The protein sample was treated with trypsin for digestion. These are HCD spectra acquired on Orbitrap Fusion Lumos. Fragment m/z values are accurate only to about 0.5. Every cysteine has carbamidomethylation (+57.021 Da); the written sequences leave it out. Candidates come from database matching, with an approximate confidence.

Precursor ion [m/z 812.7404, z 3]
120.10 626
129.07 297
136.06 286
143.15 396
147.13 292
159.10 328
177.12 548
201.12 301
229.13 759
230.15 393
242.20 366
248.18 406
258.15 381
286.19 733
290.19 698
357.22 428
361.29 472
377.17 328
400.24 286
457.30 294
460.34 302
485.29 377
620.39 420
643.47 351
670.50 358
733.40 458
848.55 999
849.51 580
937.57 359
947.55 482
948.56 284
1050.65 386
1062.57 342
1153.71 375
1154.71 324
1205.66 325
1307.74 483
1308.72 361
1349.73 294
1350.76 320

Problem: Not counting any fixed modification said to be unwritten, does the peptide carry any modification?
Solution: No modifications to list.

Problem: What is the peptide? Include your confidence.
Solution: DGIAAGIFNDLGSGSNVDLCVITK (confidence 0.99)

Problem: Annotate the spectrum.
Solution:
y1 +K 147.13
y2 +T 248.18
y3 +I 361.29
y4 +V 460.34
y5 +C 620.39
y6 +L 733.40
y7 +D 848.55
y8 +V 947.55
y11 +GSN 1205.66
y13 +GS 1349.73
b3 +DGI 286.19
b4 +A 357.22
b6 +AG 485.29
y1-H2O 129.07
a3 258.15
a5 400.24
a6 457.30
imm. F 120.10
y7 13C 849.51
y8 13C 948.56

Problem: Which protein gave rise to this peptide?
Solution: Proteasome subunit beta (A0A913XIX8), residues 199 to 222.

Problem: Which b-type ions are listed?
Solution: b3, b4 and b6.